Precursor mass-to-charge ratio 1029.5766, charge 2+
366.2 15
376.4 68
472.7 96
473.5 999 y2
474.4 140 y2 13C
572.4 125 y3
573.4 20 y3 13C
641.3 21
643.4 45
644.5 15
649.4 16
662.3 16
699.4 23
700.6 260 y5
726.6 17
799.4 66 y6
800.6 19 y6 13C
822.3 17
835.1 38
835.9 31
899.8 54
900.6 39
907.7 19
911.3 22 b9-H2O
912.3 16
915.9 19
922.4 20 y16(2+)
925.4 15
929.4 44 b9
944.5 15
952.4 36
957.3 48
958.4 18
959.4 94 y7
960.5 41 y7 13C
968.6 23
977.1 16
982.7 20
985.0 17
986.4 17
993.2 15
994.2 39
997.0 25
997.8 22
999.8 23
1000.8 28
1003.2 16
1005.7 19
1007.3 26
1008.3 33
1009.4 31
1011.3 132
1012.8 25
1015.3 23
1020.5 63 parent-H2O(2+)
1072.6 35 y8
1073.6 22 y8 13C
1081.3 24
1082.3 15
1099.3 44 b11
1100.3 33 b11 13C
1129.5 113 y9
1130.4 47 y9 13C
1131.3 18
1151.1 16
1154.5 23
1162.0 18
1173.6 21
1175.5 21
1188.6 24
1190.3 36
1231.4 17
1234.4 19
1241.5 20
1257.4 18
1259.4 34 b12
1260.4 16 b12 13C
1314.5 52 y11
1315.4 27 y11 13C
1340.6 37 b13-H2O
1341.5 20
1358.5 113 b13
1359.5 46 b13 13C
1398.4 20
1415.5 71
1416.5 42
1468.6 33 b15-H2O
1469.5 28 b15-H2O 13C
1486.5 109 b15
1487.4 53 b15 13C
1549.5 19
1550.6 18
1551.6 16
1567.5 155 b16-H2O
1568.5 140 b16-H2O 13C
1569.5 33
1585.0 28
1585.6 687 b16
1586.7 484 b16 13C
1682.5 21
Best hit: LTLSEVTGQGLC(cam)VGAVPK(tmt)
Certainty: near certain, 99%
Alternatives: none
Molecular formula: C87[13C]4H157N22[15N]O28S
Explained intensity: 70%
Backbone bonds with an ion: 9 of 17
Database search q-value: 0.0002
Measured neutral mass: 2057.139 Da
Order not fixed by the main ion series: L1-T2, L3-T7, G8-Q9, G14-A15, P17-K18

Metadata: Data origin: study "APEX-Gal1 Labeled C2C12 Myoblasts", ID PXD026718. The sample is from Mus musculus. Sample details: strain: C2C12; material: myoblast cells; treatment: APEX-galectin-1 proximity labeling; extract: streptavidin enrichment of biotinylated proteins. Protein digestion was performed with trypsin. Fragmentation: CID; instrument: Orbitrap Fusion. Fragments were measured at unit resolution, so match them within 0.5 m/z.